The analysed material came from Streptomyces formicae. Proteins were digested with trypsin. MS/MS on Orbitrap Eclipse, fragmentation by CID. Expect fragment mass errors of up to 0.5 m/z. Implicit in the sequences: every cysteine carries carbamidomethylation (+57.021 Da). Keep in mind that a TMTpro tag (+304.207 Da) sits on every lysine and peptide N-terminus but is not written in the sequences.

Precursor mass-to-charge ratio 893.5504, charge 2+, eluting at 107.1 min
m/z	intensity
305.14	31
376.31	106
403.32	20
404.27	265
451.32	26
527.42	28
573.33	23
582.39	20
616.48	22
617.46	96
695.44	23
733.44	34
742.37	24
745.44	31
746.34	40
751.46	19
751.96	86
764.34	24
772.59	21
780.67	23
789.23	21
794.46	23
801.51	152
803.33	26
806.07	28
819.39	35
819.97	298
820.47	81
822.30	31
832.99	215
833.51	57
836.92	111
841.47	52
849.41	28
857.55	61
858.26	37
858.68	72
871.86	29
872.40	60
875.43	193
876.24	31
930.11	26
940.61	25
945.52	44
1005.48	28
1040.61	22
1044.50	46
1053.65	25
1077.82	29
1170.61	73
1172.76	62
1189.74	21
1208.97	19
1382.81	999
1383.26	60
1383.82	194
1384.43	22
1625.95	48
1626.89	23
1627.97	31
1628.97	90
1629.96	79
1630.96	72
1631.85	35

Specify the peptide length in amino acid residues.
A total of 13 residues.

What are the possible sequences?
  VPLQVVLCTALLR - 0.99

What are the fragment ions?
1382.81 = y12; 404.27 = b1; 376.31 = a1; 1172.76 = y10; 841.47 = b5; 1044.50 = y9; 945.52 = y8; 733.44 = y6; 940.61 = b6; 1053.65 = b7; 742.37 = b4; 573.33 = y5

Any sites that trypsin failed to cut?
No, none.

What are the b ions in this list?
b1, b4, b5, b6 and b7.

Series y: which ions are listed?
y5, y6, y8, y9, y10 and y12.